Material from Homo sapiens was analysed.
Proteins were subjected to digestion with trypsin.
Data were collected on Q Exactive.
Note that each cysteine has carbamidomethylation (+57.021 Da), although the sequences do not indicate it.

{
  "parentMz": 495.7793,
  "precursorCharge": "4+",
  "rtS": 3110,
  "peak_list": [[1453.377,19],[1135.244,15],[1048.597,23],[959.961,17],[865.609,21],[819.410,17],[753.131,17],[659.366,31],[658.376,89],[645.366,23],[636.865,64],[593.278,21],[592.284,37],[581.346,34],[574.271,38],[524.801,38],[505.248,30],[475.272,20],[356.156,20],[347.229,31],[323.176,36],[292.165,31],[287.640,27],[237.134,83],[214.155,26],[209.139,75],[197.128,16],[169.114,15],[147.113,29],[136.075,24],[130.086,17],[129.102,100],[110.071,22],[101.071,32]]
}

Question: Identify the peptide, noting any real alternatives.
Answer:
* HVPGGGSVQIVYKPVDLSK: very high

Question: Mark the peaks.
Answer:
* 101.071 = imm(Q)
* 110.071 = imm(H)
* 129.102 = y1-H2O
* 130.086 = y1-NH3
* 136.075 = imm(Y)
* 147.113 = y1
* 197.128 = internal-VP
* 209.139 = a2
* 237.134 = b2
* 287.640 = b7-H2O^2
* 292.165 = internal-YK
* 347.229 = y3
* 356.156 = internal-PGGGS
* 475.272 = y8^2
* 505.248 = b6
* 524.801 = y9^2
* 574.271 = b7-H2O
* 581.346 = y10^2
* 592.284 = b7
* 636.865 = y11-NH3^2
* 658.376 = y6
* 819.410 = b9
* 1048.597 = y9

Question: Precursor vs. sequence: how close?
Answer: Since the calculated m/z is 495.7783, the error works out to +2.1 ppm.

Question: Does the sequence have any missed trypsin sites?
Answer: No, none.